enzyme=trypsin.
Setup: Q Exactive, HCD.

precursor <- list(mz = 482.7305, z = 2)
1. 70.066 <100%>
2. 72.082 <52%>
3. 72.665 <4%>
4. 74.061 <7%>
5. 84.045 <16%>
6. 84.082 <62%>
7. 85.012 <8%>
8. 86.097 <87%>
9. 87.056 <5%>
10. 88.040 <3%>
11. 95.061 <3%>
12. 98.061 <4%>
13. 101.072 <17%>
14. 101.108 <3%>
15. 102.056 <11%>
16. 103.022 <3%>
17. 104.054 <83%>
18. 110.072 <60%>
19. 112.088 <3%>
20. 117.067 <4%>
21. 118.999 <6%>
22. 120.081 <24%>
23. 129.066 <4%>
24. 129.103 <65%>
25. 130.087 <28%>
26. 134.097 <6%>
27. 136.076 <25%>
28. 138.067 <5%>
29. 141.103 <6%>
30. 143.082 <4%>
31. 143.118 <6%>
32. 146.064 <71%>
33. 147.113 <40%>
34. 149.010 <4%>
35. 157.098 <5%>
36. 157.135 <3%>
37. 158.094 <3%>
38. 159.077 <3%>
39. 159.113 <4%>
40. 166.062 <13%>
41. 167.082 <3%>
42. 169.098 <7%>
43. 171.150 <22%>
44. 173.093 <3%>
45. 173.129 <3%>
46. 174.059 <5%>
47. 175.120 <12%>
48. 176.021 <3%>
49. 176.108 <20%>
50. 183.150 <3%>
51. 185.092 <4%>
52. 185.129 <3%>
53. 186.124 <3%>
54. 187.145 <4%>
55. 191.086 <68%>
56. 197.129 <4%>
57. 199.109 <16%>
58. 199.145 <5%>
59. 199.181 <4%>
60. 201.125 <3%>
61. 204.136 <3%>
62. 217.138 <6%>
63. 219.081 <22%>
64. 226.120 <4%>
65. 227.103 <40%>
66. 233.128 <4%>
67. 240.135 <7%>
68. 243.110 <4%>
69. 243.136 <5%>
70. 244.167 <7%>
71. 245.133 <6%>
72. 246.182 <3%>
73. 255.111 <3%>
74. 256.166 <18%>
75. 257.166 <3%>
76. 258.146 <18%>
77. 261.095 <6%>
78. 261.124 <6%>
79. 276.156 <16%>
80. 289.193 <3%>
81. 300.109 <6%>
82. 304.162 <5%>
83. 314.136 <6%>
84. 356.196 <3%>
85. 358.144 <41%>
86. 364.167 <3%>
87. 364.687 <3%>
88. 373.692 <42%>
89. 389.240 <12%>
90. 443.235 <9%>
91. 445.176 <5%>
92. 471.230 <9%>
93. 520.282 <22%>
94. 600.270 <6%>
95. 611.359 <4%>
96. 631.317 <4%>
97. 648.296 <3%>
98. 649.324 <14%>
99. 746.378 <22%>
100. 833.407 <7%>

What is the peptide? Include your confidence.
1) MSPEMIEK (confidence 99%)

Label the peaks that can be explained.
70.066 [immonium P], 84.045 [immonium E-H2O], 84.082 [immonium K-NH3], 86.097 [immonium L/I], 101.108 [immonium K], 102.056 [immonium E], 104.054 [immonium M], 129.103 [y1-H2O], 130.087 [y1-NH3], 147.113 [y1], 157.098 [internal SP-CO], 167.082 [internal SP-H2O], 185.092 [internal SP], 191.086 [a2], 199.109 [internal PE-CO], 217.138 [internal MI-CO], 219.081 [b2], 227.103 [internal PE], 243.136 [internal IE], 245.133 [internal MI], 258.146 [y2-H2O], 276.156 [y2], 314.136 [internal SPE], 358.144 [internal PEM], 364.687 [y6-H2O²⁺], 373.692 [y6²⁺], 389.240 [y3], 445.176 [b4], 471.230 [internal PEMI], 520.282 [y4], 600.270 [internal PEMIE], 631.317 [y5-H2O], 649.324 [y5], 746.378 [y6], 833.407 [y7]

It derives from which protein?
Class I small soluble cyt c (naxS, Q1Q7P3, Kuenenia stuttgartiensis), residues 108 to 115 (shared; other genes: 1).